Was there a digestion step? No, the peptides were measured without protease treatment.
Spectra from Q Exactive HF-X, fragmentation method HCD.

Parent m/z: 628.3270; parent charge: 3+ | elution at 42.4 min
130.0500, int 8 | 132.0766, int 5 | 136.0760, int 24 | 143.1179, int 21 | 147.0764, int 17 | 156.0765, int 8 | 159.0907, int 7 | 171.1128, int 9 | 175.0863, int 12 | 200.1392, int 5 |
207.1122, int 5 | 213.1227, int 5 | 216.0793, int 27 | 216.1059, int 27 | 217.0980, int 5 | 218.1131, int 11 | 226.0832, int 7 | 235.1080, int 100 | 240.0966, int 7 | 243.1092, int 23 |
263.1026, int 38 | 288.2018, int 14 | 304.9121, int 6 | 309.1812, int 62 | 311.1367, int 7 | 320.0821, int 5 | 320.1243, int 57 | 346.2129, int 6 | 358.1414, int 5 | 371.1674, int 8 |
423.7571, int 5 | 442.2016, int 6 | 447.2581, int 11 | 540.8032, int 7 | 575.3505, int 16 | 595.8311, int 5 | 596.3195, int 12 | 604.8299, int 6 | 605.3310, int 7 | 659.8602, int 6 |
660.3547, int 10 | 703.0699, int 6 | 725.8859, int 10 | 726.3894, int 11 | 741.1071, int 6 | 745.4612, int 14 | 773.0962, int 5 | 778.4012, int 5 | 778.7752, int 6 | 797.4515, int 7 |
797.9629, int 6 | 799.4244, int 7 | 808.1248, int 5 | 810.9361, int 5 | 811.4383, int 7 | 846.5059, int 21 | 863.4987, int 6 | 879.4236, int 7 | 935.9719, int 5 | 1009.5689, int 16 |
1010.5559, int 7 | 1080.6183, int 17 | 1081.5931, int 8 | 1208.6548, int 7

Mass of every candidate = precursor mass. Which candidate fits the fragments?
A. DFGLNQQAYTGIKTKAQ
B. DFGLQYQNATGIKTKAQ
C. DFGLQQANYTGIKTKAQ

A fits best.

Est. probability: 99%
Fragment annotation:
y1+	147.08
y2+	218.11
y3+	346.21
y4+	447.26
y5+	575.35
y7+	745.46
y8+	846.51
y8++	423.76
y9+	1009.57
y10+	1080.62
y10++	540.80
y11+	1208.65
y11++	604.83
y13++	725.89
y15++	810.94
b2+	263.10
b3+	320.12
y1-NH3+	130.05
y11-H2O++	595.83
y11-NH3++	596.32
y12-H2O++	659.86
y12-NH3++	660.35
a2+	235.11
int GL-CO	143.12
int GL	171.11
int KA	200.14
int NQ	243.11
int NQQ	371.17
int NQQA	442.20
immonium Y	136.08
y11++ iso1	605.33
y13++ iso1	726.39
y15++ iso1	811.44